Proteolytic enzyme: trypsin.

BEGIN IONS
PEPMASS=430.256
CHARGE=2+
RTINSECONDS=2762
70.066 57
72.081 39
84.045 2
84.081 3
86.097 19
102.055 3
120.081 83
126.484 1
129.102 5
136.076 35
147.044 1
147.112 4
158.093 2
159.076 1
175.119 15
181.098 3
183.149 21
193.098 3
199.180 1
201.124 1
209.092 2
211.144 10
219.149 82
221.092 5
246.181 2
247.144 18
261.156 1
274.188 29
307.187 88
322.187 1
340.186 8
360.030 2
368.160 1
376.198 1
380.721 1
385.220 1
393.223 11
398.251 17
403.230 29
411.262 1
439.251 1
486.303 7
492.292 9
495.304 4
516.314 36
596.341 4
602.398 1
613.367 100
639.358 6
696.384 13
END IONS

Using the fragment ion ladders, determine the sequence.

The uncharged mass of the precursor at m/z 430.256 (2+) is 858.497 Da.

y ladder (C-terminus first), start = water + proton (19.018):
y1 175.119: +156.101 = R
y2 274.188: +99.069 = V
y3 403.230: +129.042 = E
y4 516.314: +113.084 = L/I
y5 613.367: +97.053 = P
Taking the last y ion from MH+ leaves 246.14 = a gap, perhaps F + V

These steps get as far as (246.14 Da)PLEVR, leaving the gaps open. Read L as L or I.

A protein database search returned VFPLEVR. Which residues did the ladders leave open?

Gap 246.14 -> VF (246.137)
Whole peptide: calculated 858.496 Da, measured 858.497.

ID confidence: almost certain, 99%
Assigned peaks: y1 at 175.119, y2 at 274.188, y3 at 403.230, y4 at 516.314, y5 at 613.367, y5++ at 307.187, y6++ at 380.721, b2 at 247.144, y1-NH3 at 158.093, y3-H2O at 385.220, y5-NH3 at 596.341, a2 at 219.149, internal PL-CO at 183.149, internal PL at 211.144, internal PLE at 340.186, Imm-P at 70.066, Imm-V at 72.081, Imm-E-H2O at 84.045, Imm-L/I at 86.097, Imm-E at 102.055, Imm-F at 120.081